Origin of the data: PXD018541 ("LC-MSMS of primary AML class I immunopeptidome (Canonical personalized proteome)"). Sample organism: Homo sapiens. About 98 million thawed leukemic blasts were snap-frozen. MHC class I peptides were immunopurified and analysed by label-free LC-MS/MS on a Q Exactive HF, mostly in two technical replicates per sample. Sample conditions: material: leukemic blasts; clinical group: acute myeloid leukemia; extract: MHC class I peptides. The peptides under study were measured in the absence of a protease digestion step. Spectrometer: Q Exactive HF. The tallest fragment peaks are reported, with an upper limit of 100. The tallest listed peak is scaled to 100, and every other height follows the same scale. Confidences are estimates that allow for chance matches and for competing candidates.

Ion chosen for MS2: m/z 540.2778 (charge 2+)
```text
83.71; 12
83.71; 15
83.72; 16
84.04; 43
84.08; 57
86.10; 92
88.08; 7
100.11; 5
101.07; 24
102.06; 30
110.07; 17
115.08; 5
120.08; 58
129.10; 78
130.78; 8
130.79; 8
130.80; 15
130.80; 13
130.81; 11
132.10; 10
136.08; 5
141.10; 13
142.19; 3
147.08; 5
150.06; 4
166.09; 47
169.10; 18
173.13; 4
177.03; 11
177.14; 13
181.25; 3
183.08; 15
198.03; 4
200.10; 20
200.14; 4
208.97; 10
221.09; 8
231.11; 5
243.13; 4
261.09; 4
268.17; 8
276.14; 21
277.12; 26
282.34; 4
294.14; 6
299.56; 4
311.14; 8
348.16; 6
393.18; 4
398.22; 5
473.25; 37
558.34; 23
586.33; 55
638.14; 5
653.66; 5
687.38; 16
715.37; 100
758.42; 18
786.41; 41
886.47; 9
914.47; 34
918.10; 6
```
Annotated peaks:
y1 +F	166.09
y2 +Q	294.14
b4	473.25
b5 +I	586.33
b6 +E	715.37
b7 +A	786.41
b8 +Q	914.47
y2-H2O	276.14
y2-NH3	277.12
y3-NH3	348.16
a5	558.34
a6	687.38
a7	758.42
a8	886.47
internal AQ	200.10
internal IE	243.13
immonium E-H2O	84.04
immonium L/I	86.10
immonium Q	101.07
immonium E	102.06
immonium F	120.08
Likeliest peptide: RTSQIEAQF
Posterior probability: 99%
Modifications: none; Chemical formula: C46H74N14O16; Order not shown by the fragments: R1-Q4